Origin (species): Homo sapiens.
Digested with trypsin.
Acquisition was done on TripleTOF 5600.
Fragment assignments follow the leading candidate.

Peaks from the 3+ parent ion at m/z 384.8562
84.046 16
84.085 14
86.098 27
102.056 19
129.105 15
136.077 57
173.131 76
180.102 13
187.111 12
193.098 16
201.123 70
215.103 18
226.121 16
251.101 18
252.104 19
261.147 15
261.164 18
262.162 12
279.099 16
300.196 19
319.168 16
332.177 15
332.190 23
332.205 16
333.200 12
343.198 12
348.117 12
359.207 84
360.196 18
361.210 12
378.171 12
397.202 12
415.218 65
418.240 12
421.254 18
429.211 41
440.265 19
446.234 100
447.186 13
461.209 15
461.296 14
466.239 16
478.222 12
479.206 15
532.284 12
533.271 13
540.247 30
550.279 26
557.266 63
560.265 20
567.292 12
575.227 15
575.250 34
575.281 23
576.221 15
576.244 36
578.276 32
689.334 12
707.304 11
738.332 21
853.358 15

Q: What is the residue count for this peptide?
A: Residue count: 10.

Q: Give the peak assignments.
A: {"332.190": "y3 +ANK", "446.234": "y4 +N", "575.281": "y5 +E", "738.332": "y6 +Y", "853.358": "y7 +D", "533.271": "y9++ +LV", "201.123": "b2 +SL", "300.196": "b3 +V", "415.218": "b4 +D", "578.276": "b5 +Y", "429.211": "y4-NH3", "557.266": "y5-H2O", "397.202": "b4-H2O", "560.265": "b5-H2O", "173.131": "a2", "215.103": "int VD", "251.101": "int DY-CO", "279.099": "int DY", "86.098": "immonium L/I", "136.077": "immonium Y"}

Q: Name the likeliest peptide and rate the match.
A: SLVDYENANK
Certainty: 99%